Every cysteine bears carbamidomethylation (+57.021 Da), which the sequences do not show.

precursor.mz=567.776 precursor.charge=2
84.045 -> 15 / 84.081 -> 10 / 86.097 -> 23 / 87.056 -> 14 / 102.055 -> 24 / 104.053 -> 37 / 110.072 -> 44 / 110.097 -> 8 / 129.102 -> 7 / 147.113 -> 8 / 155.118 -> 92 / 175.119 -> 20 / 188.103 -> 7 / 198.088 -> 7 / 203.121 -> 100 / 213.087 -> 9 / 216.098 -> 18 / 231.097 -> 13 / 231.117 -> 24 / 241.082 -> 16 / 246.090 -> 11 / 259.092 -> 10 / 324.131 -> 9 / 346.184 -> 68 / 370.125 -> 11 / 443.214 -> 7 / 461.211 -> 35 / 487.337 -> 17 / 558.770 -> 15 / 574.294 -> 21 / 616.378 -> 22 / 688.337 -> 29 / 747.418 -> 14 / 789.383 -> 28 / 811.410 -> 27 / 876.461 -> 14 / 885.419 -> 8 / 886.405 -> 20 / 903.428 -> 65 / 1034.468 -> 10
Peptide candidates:
1) EEEMEALRK, 0.95
Theoretical neutral mass: 1133.5387 Da; Stretches of unproven order: A6-R8
Peak labels:
84.05 → imm. E-H2O
84.08 → imm. K-NH3
86.10 → imm. L/I
102.06 → a_1
104.05 → imm. M
129.10 → y_1-H2O
147.11 → y_1
231.10 → a_2
241.08 → b_2-H2O
259.09 → b_2
370.13 → b_3-H2O
487.34 → y_4
558.77 → parent-H2O++
616.38 → y_5
747.42 → y_6
876.46 → y_7
Looks chimeric with: VMNTNIDGNR, charge 2, m/z 567.27; its peaks: y_1 175.12, b_2 231.12, y_3 346.18, y_4 461.21, y_5 574.29, y_6 688.34, y_7 789.38, y_8 903.43, y_9 1034.47

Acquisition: Digestion: trypsin. Peptides were fragmented with HCD.